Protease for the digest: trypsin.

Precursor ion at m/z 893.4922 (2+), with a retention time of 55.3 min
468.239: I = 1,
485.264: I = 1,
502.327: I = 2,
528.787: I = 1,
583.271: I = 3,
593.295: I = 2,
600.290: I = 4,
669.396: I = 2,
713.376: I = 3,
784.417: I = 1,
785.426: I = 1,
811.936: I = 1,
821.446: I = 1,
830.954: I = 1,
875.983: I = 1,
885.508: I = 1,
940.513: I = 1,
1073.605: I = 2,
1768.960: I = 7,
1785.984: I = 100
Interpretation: KENLDIAGVMNVLNKK
Confidence: good, 90%
Other possibilities: nothing close
PTMs: none
Molecular formula: C77H136N22O24S
Bonds covered: 7 of 15
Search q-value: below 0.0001
Residues the ladder does not order: K1-L4, G8-V9, M10-N11, L13-K16
Labelled peaks: 502.33 y4+, 1073.61 y10+, 485.26 b4+, 600.29 b5+, 713.38 b6+, 784.42 b7+, 940.51 b9+, 593.30 b11++, 528.79 y10-NH3++, 468.24 b4-NH3+, 583.27 b5-NH3+, 811.94 b15-NH3++